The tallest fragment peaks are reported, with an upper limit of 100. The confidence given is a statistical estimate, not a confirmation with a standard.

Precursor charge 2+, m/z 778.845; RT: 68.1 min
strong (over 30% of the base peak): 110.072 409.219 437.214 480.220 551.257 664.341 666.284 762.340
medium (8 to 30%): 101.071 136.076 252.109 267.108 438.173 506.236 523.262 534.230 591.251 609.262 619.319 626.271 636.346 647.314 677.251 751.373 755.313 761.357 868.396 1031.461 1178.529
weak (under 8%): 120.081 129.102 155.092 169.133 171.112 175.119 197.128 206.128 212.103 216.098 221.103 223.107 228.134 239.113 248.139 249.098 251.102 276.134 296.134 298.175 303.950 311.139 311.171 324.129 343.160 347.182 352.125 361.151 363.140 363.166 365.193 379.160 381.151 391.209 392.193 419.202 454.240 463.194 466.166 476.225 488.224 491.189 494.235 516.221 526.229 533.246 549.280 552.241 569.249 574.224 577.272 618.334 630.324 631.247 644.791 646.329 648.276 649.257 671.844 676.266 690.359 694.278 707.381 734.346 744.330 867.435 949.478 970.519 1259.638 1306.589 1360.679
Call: YSQFYLEGSFC[+57.0215]R
How sure: fairly high
Chemical formula: C71H97N17O21S | Theoretical neutral mass: 1555.6766 Da | Backbone bonds with an ion: 8 of 11 | From protein: rRNA N(6)-adenosine-methyltransferase ZCCHC4 (Zcchc4, Q8BKW4) | Position in protein: 228-239 | Species: Mus musculus | Measured neutral mass: 1555.675 Da | Order taken from the database: Y1-S2, S9-C11
Peak labels:
  175.119 y1
  569.249 y4
  626.271 y5
  755.313 y6
  868.396 y7
  1031.461 y8
  1178.529 y9
  1306.589 y10
  251.102 b2
  379.160 b3
  526.229 b4
  644.791 y10-H2O++
  361.151 b3-H2O
  223.107 a2
  101.071 imm(Q)
  120.081 imm(F)
  136.076 imm(Y)
Looks chimeric with: VPTPNVSVVDLTC[+57.0215]R, 2+, precursor 778.91. Ions: b2 197.128, b3 298.175, y4 549.280, y8 949.478, y11 1259.638, y12 1360.679

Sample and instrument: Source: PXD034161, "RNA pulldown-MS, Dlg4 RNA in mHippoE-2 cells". The sample was taken from Mus musculus. The study seeks RNA-binding proteins that prefer m6A-modified RNA, using a biotinylated RNA bait from a known m6A site in the Dlg4 (PSD-95) mRNA 3'-UTR. Lysates of a mouse hippocampal cell line were pulled down with m6A-RNA, unmodified A-RNA or no RNA, and the eluates were compared by proteomics. Experimental condition: strain: mHippoE-2; material: hippocampal cell line lysate; extract: RNA pulldown, streptavidin-agarose, biotin elution. Digestion of the proteins employed trypsin. Spectra were acquired on Q Exactive HF.